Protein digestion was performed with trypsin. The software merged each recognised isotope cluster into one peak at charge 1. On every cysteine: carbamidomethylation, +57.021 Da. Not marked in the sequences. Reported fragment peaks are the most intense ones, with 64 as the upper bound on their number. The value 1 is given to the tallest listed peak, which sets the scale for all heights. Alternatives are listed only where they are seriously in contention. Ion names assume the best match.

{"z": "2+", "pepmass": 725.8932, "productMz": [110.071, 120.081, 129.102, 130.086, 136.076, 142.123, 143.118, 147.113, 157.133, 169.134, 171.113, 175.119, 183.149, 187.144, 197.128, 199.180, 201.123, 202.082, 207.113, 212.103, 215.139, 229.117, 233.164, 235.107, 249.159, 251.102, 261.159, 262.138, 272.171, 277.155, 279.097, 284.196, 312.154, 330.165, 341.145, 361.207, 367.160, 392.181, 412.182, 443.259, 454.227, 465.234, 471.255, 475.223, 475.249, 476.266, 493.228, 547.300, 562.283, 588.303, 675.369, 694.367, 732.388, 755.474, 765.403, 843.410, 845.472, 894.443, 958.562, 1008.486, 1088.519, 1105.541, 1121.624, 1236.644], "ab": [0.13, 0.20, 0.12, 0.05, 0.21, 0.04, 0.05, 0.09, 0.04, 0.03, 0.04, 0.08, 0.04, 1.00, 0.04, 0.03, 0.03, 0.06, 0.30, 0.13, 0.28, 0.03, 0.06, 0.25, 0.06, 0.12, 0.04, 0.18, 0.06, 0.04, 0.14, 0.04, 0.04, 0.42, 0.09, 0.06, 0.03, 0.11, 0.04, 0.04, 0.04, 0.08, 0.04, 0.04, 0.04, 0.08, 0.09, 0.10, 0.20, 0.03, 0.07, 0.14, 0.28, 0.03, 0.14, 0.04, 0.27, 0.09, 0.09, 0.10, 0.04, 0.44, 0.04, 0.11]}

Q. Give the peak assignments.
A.
- y1, 147.11
- y2, 262.14
- y3, 361.21
- y4, 475.25
- y5, 562.28
- y6, 675.37
- y7, 732.39
- y8, 845.47
- y9, 958.56
- y10, 1121.62
- y11, 1236.64
- b2, 215.14
- b3, 330.17
- b4, 493.23
- y1-H2O, 129.10
- y1-NH3, 130.09
- b2-H2O, 197.13
- b3-H2O, 312.15
- b4-H2O, 475.22
- b5-H2O, 588.30
- a2, 187.14
- a4, 465.23
- int LG-CO, 143.12
- int LG, 171.11
- int LS, 201.12
- int SN, 202.08
- int ID, 229.12
- int YI-CO, 249.16
- int DY-CO, 251.10
- int YI, 277.16
- int DY, 279.10
- int ILG, 284.20
- int IDY, 392.18
- imm(Y), 136.08

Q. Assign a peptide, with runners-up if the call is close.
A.
1. TIDYILGLSNVDK, probability 0.99